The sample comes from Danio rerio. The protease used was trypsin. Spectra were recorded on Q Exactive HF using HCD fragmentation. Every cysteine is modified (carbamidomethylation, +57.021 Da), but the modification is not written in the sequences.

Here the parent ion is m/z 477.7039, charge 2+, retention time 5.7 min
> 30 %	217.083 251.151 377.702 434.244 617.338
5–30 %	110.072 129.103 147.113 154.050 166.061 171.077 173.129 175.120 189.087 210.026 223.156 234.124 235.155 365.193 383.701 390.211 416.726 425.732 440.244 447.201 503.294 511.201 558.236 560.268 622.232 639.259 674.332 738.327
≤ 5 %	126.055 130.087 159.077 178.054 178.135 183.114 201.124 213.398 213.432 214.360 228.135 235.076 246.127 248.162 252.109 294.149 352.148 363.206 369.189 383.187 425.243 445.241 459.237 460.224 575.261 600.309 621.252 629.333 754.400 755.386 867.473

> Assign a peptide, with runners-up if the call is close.
SEVQGCM[Oxidation]K
Confidence: 99%
Lower-ranked matches: none

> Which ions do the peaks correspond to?
y1-H2O = 129.103, y1-NH3 = 130.087, y1 = 147.113, a2 = 189.087, b2 = 217.083, y2 = 294.149, y4-CH4SO = 447.201, y4 = 511.201, y5-CH4SO = 575.261, y5-NH3 = 622.232, y5 = 639.259, y6-CH4SO = 674.332, y6 = 738.327

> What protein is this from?
Tetraspanin (tspan2a, Q503H8), residues 2 to 9.

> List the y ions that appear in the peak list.
y1, y2, y4, y5 and y6.

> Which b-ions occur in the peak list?
b2.

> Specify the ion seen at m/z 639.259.
Peak at m/z 639.259, assigned y5: the last 5 residues (QGCMK), charge 1+.